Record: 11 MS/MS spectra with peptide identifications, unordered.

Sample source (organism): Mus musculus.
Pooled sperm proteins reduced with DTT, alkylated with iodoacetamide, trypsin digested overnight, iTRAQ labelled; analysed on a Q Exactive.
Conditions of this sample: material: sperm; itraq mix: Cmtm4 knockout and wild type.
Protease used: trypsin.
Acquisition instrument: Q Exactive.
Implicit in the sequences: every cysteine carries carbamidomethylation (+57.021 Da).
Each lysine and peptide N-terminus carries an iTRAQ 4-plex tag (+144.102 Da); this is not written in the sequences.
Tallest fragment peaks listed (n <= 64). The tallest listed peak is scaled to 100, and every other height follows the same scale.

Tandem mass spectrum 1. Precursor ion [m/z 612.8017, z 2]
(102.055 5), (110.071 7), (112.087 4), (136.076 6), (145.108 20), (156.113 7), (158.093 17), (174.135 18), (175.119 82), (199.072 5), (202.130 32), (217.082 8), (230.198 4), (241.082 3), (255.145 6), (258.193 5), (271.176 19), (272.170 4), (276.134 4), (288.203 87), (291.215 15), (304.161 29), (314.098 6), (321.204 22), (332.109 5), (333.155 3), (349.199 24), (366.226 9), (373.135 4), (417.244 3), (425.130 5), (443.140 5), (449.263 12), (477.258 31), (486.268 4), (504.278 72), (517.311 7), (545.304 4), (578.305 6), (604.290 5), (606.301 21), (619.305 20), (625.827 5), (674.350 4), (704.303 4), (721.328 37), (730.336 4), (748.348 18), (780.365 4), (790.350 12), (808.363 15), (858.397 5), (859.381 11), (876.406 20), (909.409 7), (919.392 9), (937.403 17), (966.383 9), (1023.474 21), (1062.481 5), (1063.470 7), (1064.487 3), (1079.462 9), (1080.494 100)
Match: GFQEDSEIR (confidence 99%)
Precursor mass error: -1.3 ppm
Order not fixed by the main ion series: none
Peak identities:
y(1) +R: 175.119
y(2) +I: 288.203
y(3) +E: 417.244
y(4) +S: 504.278
y(5) +D: 619.305
y(6) +E: 748.348
y(7) +Q: 876.406
y(8) +F: 1023.474
b(1) +G: 202.130
b(2) +F: 349.199
b(3) +Q: 477.258
b(4) +E: 606.301
b(5) +D: 721.328
b(6) +S: 808.363
b(7) +E: 937.403
y(1)-NH3: 158.093
y(2)-NH3: 271.176
y(4)-H2O: 486.268
y(6)-H2O: 730.336
y(7)-H2O: 858.397
y(7)-NH3: 859.381
b(5)-NH3: 704.303
b(6)-H2O: 790.350
b(7)-H2O: 919.392
a(1): 174.135
a(2): 321.204
a(3): 449.263
a(4): 578.305
a(6): 780.365
a(7): 909.409
parent-NH3(2+): 604.290
SE-H2O internal: 199.072
SE internal: 217.082
FQ internal: 276.134
EDS-H2O internal: 314.098
EDS internal: 332.109
QED internal: 373.135
immonium E: 102.055
immonium R-NH3: 112.087
cleaved tag: 145.108

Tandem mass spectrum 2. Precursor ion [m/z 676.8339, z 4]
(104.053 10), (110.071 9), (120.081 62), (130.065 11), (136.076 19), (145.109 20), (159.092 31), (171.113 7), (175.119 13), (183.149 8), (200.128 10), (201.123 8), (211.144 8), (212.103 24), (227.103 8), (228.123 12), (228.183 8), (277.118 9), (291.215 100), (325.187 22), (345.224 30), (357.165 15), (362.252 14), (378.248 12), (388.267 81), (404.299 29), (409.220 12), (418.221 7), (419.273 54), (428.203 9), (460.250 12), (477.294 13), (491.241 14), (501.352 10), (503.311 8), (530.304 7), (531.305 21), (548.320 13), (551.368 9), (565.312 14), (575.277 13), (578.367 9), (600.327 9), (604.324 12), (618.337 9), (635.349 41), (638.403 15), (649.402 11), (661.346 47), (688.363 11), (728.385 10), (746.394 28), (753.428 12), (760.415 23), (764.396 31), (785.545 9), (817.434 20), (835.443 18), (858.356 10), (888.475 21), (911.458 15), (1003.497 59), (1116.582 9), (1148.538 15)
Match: VSCLGVTDDGMAVATGSWDSFLK (confidence 90%)
Precursor mass error: -2.3 ppm
Order not fixed by the main ion series: V1-C3, T7-G10, M11-W18
Peak identities:
y(1) +K: 291.215
y(2) +L: 404.299
y(3) +F: 551.368
y(4) +S: 638.403
y(5) +D: 753.428
b(3) +VSC: 491.241
b(4) +L: 604.324
b(5) +G: 661.346
b(6) +V: 760.415
b(10): 1148.538
immonium M: 104.053
immonium F: 120.081
immonium W: 159.092
cleaved tag: 145.109

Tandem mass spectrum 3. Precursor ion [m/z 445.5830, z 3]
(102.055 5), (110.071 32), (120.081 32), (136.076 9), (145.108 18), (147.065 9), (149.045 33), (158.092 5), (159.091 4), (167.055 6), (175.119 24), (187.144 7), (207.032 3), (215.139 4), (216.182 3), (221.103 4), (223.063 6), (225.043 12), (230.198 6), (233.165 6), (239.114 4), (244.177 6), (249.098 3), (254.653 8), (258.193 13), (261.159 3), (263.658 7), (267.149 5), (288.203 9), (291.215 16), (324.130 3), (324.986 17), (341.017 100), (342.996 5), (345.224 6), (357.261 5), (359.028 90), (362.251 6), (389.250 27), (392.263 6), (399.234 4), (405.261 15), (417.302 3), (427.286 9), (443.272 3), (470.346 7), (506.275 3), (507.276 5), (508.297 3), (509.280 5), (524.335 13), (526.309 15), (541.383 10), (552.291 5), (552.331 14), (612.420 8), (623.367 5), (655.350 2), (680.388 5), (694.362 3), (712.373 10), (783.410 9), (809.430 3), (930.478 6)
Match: LFFAGEHTIR (confidence 99%)
Precursor mass error: +0.5 ppm
Order not fixed by the main ion series: none
Peak identities:
y(1) +R: 175.119
y(2) +I: 288.203
y(3) +T: 389.250
y(4) +H: 526.309
y(4)(2+): 263.658
y(5) +E: 655.350
y(6) +G: 712.373
y(7) +A: 783.410
y(8) +F: 930.478
b(1) +L: 258.193
b(2) +F: 405.261
b(3) +F: 552.331
b(4) +A: 623.367
b(5) +G: 680.388
b(6) +E: 809.430
y(1)-NH3: 158.092
y(4)-H2O: 508.297
y(4)-NH3: 509.280
y(4)-H2O(2+): 254.653
y(6)-H2O: 694.362
a(1): 230.198
a(3): 524.335
GEH internal: 324.130
immonium E: 102.055
immonium H: 110.071
immonium F: 120.081
cleaved tag: 145.108

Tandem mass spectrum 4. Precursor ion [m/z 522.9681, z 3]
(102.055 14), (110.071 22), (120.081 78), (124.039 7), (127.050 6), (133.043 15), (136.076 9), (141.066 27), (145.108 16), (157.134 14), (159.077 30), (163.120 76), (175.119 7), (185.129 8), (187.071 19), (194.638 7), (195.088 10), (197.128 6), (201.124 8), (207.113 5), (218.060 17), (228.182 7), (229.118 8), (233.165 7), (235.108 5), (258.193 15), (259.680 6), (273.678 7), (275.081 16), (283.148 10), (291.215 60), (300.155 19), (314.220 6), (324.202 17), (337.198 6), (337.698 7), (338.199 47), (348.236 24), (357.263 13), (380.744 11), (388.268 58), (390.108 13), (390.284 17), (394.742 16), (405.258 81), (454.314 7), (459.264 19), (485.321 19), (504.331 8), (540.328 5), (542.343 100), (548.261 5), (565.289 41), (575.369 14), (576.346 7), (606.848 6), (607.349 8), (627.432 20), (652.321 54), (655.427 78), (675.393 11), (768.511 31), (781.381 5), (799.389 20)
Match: LVQGILFSCGGK (confidence 99%)
Precursor mass error: -1.2 ppm
Order not fixed by the main ion series: none
Peak identities:
y(1) +K: 291.215
y(2) +G: 348.236
y(3) +G: 405.258
y(4) +C: 565.289
y(4)(2+): 283.148
y(5) +S: 652.321
y(6) +F: 799.389
b(1) +L: 258.193
b(2) +V: 357.263
b(3) +Q: 485.321
b(4) +G: 542.343
b(5) +I: 655.427
b(6) +L: 768.511
y(4)-NH3: 548.261
y(6)-H2O: 781.381
a(5): 627.432
FS-CO internal: 207.113
CG internal: 218.060
FS internal: 235.108
CGG internal: 275.081
immonium F: 120.081
immonium C(cam): 133.043
cleaved tag: 145.108

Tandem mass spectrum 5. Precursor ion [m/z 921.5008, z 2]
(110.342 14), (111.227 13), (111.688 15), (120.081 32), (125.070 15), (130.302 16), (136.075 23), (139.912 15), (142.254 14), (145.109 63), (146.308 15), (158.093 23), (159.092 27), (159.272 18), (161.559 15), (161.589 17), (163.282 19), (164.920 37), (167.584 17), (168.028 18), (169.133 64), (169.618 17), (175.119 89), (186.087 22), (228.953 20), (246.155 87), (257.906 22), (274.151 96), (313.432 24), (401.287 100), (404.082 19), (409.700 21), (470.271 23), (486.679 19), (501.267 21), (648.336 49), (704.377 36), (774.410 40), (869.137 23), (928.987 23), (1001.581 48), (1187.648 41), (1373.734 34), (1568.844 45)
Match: EPVGQGEALLGMDLLR (confidence 90%)
Precursor mass error: +1.7 ppm
Order not fixed by the main ion series: P2-V3, G4-Q5, G6-E7, A8-L10, G11-D13
Peak identities:
y(1) +R: 175.119
y(3) +LL: 401.287
y(6) +GMD: 704.377
y(9) +ALL: 1001.581
y(11) +GE: 1187.648
y(15): 1568.844
b(1) +E: 274.151
b(3) +PV: 470.271
y(1)-NH3: 158.093
a(1): 246.155
GQ internal: 186.087
cleaved tag: 145.109

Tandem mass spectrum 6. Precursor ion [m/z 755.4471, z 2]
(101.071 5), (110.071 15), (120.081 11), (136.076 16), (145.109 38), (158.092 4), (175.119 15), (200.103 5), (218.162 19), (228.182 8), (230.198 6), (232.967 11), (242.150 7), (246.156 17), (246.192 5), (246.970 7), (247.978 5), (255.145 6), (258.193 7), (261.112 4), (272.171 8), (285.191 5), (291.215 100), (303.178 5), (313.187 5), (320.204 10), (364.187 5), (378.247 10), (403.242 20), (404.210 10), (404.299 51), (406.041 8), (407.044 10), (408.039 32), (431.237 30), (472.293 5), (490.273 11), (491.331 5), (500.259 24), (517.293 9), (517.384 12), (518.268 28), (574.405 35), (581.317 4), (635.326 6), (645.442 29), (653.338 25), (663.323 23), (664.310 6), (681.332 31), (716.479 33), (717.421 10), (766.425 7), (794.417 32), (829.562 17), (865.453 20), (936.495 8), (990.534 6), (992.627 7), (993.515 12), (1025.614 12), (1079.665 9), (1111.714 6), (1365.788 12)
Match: TGQSYLAAGLLK (confidence 99%)
Precursor mass error: -0.6 ppm
Order not fixed by the main ion series: none
Peak identities:
y(1) +K: 291.215
y(2) +L: 404.299
y(3) +L: 517.384
y(4) +G: 574.405
y(5) +A: 645.442
y(6) +A: 716.479
y(7) +L: 829.562
y(8) +Y: 992.627
y(9) +S: 1079.665
b(1) +T: 246.156
b(2) +G: 303.178
b(3) +Q: 431.237
b(4) +S: 518.268
b(5) +Y: 681.332
b(6) +L: 794.417
b(7) +A: 865.453
b(8) +A: 936.495
b(9) +G: 993.515
b(4)-H2O: 500.259
b(5)-H2O: 663.323
b(5)-NH3: 664.310
a(1): 218.162
a(3): 403.242
a(4): 490.273
a(5): 653.338
a(6): 766.425
AAG internal: 200.103
AGL internal: 242.150
LAAG internal: 313.187
SYL internal: 364.187
immonium Q: 101.071
immonium Y: 136.076
cleaved tag: 145.109

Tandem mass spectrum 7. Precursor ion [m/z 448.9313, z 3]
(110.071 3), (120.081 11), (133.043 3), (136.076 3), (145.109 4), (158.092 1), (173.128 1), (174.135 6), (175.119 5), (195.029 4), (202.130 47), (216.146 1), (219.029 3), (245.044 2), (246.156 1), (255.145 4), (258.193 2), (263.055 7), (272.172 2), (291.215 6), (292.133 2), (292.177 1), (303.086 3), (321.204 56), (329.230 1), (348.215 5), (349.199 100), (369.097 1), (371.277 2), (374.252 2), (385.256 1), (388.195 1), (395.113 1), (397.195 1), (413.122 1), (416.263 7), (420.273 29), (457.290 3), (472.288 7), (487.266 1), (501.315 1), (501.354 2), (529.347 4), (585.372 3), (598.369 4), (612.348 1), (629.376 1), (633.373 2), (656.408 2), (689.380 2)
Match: TLGLCALSLPR (confidence 90%)
Precursor mass error: +0.3 ppm
Order not fixed by the main ion series: L2-G3
Peak identities:
y(1) +R: 175.119
y(2) +P: 272.172
y(3) +L: 385.256
y(4) +S: 472.288
y(5) +L: 585.372
y(6) +A: 656.408
b(1) +T: 246.156
b(3) +LG: 416.263
b(4) +L: 529.347
b(5) +C: 689.380
y(1)-NH3: 158.092
y(2)-NH3: 255.145
a(4): 501.354
immonium C(cam): 133.043
cleaved tag: 145.109

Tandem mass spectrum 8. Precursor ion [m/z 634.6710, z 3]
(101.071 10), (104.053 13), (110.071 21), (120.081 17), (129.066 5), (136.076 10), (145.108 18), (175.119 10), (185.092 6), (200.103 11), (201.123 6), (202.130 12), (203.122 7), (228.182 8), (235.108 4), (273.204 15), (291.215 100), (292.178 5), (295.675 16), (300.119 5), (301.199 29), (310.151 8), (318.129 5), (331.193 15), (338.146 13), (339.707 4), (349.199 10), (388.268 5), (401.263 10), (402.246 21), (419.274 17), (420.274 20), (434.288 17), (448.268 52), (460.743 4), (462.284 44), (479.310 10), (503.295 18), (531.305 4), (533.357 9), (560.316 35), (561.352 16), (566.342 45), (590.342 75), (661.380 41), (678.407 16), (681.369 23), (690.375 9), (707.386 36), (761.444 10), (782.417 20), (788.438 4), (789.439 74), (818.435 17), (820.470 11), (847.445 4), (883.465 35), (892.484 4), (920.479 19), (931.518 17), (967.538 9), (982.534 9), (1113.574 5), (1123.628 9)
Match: FGIQAQMVTTDFQK (confidence 99%)
Precursor mass error: -2.6 ppm
Order not fixed by the main ion series: none
Peak identities:
y(1) +K: 291.215
y(2) +Q: 419.274
y(3) +F: 566.342
y(4) +D: 681.369
y(5) +T: 782.417
y(6) +T: 883.465
y(7) +V: 982.534
y(8) +M: 1113.574
b(1) +F: 292.178
b(2) +G: 349.199
b(3) +I: 462.284
b(4) +Q: 590.342
b(5) +A: 661.380
b(6) +Q: 789.439
b(7) +M: 920.479
y(1)-H2O: 273.204
y(2)-H2O: 401.263
y(2)-NH3: 402.246
b(2)-H2O: 331.193
a(3): 434.288
a(6): 761.444
a(7): 892.484
QA internal: 200.103
VT internal: 201.123
TTD-H2O internal: 300.119
TTD internal: 318.129
immonium Q: 101.071
immonium M: 104.053
immonium F: 120.081
cleaved tag: 145.108

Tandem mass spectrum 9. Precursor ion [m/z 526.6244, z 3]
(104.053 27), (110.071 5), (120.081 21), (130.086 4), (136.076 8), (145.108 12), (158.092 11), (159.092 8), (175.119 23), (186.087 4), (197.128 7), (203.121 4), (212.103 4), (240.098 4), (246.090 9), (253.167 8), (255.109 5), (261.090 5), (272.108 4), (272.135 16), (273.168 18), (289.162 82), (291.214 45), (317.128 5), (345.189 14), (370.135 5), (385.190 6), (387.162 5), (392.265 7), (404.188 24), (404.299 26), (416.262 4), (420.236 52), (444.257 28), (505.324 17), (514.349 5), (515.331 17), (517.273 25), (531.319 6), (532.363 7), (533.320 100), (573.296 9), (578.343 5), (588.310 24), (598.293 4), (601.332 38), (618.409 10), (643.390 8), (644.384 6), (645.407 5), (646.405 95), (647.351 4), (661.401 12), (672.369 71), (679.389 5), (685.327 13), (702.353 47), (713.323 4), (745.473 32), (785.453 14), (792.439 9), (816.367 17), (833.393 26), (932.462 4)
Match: QFILVMNALDNR (confidence 99%)
Precursor mass error: -0.2 ppm
Order not fixed by the main ion series: none
Peak identities:
y(1) +R: 175.119
y(2) +N: 289.162
y(3) +D: 404.188
y(4) +L: 517.273
y(5) +A: 588.310
y(6) +N: 702.353
y(7) +M: 833.393
y(8) +V: 932.462
b(1) +Q: 273.168
b(2) +F: 420.236
b(3) +I: 533.320
b(4) +L: 646.405
b(5) +V: 745.473
y(1)-NH3: 158.092
y(2)-NH3: 272.135
y(3)-NH3: 387.162
y(6)-NH3: 685.327
y(7)-NH3: 816.367
a(3): 505.324
a(4): 618.409
NA internal: 186.087
MN internal: 246.090
MNA internal: 317.128
immonium M: 104.053
immonium F: 120.081
cleaved tag: 145.108

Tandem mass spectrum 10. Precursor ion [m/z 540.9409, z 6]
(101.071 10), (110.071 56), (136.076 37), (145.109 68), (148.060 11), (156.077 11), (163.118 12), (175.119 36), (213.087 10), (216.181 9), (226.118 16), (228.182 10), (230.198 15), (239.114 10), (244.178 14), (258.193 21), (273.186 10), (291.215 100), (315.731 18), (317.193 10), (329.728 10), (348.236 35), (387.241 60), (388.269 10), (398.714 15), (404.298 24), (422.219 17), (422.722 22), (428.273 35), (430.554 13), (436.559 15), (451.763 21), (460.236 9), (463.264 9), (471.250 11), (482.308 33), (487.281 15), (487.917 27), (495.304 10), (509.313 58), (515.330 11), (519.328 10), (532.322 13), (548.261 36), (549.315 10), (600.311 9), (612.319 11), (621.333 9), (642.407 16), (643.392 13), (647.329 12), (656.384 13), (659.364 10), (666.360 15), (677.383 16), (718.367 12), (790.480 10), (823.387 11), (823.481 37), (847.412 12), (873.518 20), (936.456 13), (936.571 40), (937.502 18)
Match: VPGNFHVSTHSATAQPQNPDMTHTIHK (confidence 90%)
Precursor mass error: -3.7 ppm
Order not fixed by the main ion series: P2-F5, V7-S11, T13-N18, P19-H23, T24-I25
Peak identities:
y(1) +K: 291.215
y(2) +H: 428.273
y(4) +TI: 642.407
y(9)(2+): 612.319
b(1) +V: 244.178
b(5): 659.364
b(6)(2+) +H: 398.714
b(11)(3+): 436.559
b(12)(3+) +A: 460.236
a(1): 216.181
immonium Q: 101.071
immonium H: 110.071
cleaved tag: 145.109

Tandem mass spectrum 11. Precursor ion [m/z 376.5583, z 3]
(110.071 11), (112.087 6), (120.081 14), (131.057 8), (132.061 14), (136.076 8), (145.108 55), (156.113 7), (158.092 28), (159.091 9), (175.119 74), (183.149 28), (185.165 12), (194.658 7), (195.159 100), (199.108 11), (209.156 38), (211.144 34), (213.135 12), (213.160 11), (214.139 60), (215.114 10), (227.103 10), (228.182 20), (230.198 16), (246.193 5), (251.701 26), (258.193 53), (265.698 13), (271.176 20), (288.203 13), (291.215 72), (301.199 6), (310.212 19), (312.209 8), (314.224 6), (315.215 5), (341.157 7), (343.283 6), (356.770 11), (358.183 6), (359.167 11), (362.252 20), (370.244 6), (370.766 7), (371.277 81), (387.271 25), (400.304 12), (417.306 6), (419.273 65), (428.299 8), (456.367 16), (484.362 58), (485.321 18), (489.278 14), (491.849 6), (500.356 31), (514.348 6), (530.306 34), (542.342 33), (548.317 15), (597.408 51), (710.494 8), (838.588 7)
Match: LGLGGPIGSGR (confidence 99%)
Precursor mass error: -4.4 ppm
Order not fixed by the main ion series: I7-G10
Peak identities:
y(1) +R: 175.119
y(5): 489.278
b(1) +L: 258.193
b(2) +G: 315.215
b(3) +L: 428.299
b(4) +G: 485.321
b(5) +G: 542.342
y(1)-NH3: 158.092
y(2)-NH3: 215.114
y(4)-H2O: 358.183
y(4)-NH3: 359.167
a(1): 230.198
a(3): 400.304
a(5): 514.348
immonium R-NH3: 112.087
cleaved tag: 145.108